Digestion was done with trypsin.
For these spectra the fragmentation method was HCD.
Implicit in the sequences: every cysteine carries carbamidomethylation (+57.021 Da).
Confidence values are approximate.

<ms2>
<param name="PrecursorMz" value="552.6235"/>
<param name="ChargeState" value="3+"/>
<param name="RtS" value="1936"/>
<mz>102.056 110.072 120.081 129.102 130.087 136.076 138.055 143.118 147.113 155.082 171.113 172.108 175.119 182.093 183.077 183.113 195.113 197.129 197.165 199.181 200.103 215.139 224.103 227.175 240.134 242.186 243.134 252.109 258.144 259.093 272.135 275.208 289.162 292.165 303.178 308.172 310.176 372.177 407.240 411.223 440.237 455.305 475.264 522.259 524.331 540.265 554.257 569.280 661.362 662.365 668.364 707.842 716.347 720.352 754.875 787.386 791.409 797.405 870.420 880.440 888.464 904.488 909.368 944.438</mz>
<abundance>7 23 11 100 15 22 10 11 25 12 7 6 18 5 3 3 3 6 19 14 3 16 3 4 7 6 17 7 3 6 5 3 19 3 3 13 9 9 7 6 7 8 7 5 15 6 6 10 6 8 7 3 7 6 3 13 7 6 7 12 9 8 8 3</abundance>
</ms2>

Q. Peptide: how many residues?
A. It has 13 residues.

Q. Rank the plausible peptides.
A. KILEEVM[Oxidation]EKETYK
Certainty: 99%
Alternatives: none in contention

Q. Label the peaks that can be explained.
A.
- 102.056: immonium E
- 129.102: y1-H2O
- 130.087: y1-NH3
- 136.076: immonium Y
- 147.113: y1
- 242.186: b2
- 292.165: y2-H2O
- 310.176: y2
- 411.223: y3
- 522.259: y8²⁺
- 540.265: y4
- 668.364: y5
- 707.842: y11²⁺
- 797.405: y6
- 880.440: y7-CH4SO
- 944.438: y7

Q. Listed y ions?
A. y1, y2, y3, y4, y5, y6, y7, y8 and y11.

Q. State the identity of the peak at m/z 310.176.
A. Assignment for m/z 310.176: y2, i.e. the last 2 residues (YK), charge 1+.

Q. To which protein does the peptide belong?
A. Endoplasmic reticulum junction formation protein lunapark (LNPK, Q9C0E8, Homo sapiens), residues 118 to 130.

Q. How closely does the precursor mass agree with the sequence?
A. The calculated m/z is 552.6235, so the error is -0.1 ppm.